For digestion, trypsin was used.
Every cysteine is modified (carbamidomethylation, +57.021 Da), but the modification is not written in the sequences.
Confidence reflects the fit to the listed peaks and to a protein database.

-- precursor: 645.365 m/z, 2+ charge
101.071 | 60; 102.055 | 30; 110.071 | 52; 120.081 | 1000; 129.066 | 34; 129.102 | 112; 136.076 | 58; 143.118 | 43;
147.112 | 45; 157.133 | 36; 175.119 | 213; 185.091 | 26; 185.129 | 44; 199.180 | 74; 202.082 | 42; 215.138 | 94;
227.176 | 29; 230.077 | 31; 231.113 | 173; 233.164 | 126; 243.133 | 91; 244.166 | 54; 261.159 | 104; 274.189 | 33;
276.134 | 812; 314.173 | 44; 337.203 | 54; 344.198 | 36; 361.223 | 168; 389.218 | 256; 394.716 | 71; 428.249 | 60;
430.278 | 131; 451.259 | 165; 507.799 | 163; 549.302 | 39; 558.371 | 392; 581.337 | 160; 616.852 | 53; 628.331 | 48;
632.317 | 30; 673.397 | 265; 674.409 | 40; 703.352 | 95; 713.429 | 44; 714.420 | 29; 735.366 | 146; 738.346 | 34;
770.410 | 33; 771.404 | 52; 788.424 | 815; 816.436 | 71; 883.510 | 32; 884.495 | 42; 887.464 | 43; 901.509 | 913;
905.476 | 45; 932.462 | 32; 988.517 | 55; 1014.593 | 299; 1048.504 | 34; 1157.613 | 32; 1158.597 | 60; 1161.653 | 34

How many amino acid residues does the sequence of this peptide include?
Peptide length = 12 residues.

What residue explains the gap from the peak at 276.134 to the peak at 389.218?
gap=113.084; residue=leucine or isoleucine (L/I); residue mass=113.084

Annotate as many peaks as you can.
y1 at 175.12; y2 at 274.19; y4 at 430.28; y5 at 558.37; y6 at 673.40; y6^2 at 337.20; y7 at 788.42; y7^2 at 394.72; y8 at 901.51; y8^2 at 451.26; y9 at 1014.59; y9^2 at 507.80; y10 at 1161.65; y10^2 at 581.34; y11^2 at 616.85; b2 at 129.07; b3 at 276.13; b4 at 389.22; y7-H2O at 770.41; y7-NH3 at 771.40; b11-H2O^2 at 549.30; a2 at 101.07; a4 at 361.22; internal-LI-CO at 199.18; internal-LI at 227.18; internal-FL-CO at 233.16; internal-FL at 261.16; imm(F) at 120.08

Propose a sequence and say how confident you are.
GAFLIDDKGVVR
Match probability: 0.99
Competing matches: none

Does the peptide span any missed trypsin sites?
The number of missed sites is 1: after K8.

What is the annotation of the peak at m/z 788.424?
Ion y7 is the peak at m/z 788.424: the last 7 residues (DDKGVVR), charge 1+.

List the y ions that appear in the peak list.
y1, y2, y4, y5, y6, y7, y8, y9, y10 and y11.